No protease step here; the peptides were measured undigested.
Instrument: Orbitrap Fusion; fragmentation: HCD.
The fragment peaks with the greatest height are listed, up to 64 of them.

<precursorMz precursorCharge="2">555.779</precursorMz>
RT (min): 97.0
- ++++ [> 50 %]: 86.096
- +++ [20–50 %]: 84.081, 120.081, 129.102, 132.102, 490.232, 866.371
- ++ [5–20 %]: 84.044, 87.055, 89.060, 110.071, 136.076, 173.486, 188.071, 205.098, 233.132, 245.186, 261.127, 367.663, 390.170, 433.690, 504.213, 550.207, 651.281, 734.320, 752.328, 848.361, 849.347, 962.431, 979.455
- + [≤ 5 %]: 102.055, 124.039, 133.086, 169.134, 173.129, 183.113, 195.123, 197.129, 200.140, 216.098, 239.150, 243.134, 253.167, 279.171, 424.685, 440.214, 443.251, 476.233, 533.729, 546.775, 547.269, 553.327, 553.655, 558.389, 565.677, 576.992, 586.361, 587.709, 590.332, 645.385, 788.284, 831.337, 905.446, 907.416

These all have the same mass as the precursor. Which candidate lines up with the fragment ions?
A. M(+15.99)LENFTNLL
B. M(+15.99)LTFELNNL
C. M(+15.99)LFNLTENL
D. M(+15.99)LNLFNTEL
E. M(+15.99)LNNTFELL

A
Matches (b and y ions) = 9 for A, 3 for B, 4 for C, 4 for D and 5 for E.

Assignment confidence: 0.99
Peaks accounted for: 86.10 = imm(L/I) | 866.37 = b7 | 120.08 = imm(F) | 132.10 = y1 | 651.28 = b5 | 979.46 = b8 | 245.19 = y2 | 84.04 = imm(E-H2O) | 87.06 = imm(N) | 390.17 = b3 | 849.35 = b7-NH3 | 261.13 = b2 | 752.33 = b6 | 504.21 = b4 | 233.13 = a2 | 848.36 = b7-H2O | 962.43 = b8-NH3 | 734.32 = b6-H2O | 440.21 = b4-CH4SO | 546.78 = precursor-H2O 2+ | 102.06 = imm(E) | 443.25 = y4-NH3 | 547.27 = precursor-NH3 2+ | 216.10 = internal TN | 197.13 = b2-CH4SO | 243.13 = internal LE